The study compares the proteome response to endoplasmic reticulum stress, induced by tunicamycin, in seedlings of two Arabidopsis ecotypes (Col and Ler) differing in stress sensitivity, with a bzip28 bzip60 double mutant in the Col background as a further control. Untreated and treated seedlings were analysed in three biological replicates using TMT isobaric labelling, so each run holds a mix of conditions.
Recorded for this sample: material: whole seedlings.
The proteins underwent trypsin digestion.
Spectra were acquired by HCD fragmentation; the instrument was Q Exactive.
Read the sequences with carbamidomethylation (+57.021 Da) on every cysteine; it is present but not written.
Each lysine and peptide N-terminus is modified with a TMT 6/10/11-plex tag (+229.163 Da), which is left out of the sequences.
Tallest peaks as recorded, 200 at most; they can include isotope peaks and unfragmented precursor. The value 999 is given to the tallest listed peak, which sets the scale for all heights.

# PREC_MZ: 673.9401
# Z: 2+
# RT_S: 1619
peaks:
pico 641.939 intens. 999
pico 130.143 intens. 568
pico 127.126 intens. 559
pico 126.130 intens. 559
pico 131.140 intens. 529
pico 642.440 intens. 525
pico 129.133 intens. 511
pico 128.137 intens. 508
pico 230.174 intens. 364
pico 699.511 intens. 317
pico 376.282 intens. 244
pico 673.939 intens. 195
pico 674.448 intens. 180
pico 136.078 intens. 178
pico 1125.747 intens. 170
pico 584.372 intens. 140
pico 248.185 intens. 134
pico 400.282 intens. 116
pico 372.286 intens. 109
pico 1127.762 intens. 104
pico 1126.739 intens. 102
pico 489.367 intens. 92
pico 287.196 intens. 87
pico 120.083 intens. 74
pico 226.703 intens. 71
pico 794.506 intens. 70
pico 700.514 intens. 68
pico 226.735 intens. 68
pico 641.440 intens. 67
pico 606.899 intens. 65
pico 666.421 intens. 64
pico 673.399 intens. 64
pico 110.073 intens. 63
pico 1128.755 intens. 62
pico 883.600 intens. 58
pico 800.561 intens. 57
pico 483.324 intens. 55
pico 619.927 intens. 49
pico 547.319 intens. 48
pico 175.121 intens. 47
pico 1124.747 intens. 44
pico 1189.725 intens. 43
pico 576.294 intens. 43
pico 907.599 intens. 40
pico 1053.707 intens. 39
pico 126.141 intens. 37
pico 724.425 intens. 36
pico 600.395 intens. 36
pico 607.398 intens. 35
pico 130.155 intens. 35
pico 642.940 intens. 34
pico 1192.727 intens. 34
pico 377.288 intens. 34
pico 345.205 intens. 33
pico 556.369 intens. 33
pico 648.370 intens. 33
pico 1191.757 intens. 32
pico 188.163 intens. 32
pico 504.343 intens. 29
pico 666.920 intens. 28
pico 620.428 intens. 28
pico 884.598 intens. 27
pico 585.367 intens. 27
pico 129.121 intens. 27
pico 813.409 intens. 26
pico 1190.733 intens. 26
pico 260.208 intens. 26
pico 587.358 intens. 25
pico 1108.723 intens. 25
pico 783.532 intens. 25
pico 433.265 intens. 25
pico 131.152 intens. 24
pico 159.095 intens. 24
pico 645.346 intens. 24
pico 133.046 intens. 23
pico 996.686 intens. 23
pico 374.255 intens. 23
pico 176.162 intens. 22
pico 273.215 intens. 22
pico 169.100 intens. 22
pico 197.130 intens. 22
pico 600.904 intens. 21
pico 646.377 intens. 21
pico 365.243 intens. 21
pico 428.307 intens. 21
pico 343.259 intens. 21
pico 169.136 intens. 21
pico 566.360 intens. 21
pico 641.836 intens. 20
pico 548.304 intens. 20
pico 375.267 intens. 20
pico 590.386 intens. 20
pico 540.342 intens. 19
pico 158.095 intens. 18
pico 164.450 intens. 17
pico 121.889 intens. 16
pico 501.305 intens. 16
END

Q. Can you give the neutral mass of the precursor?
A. In daltons, 1345.866, from (m/z − 1.00728) × 2.

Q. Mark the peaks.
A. 641.939 p-CH4SO 2+; 130.143 reporter ion; 127.126 reporter ion; 126.130 reporter ion; 131.140 reporter ion; 642.440 p-CH4SO 2+ 13C; 129.133 reporter ion; 128.137 reporter ion; 230.174 whole tag; 699.511 y4; 376.282 y1; 673.939 p 2+; 674.448 p 2+ 13C; 584.372 b4-CH4SO; 400.282 b2; 372.286 a2; 489.367 y2; 287.196 b1; 794.506 b6-CH4SO; 700.514 y4 13C; 883.600 y6-CH4SO; 800.561 y5; 483.324 b3-CH4SO; 547.319 b3; 907.599 b7-CH4SO; 642.940 p-CH4SO 2+ 13C2; 377.288 y1 13C; 648.370 b4; 884.598 y6-CH4SO 13C; 585.367 b4-CH4SO 13C; 783.532 y5-NH3; 131.152 reporter ion; 996.686 y7-CH4SO

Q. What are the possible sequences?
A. {"GLM[Oxidation]TPIIK": 0.99}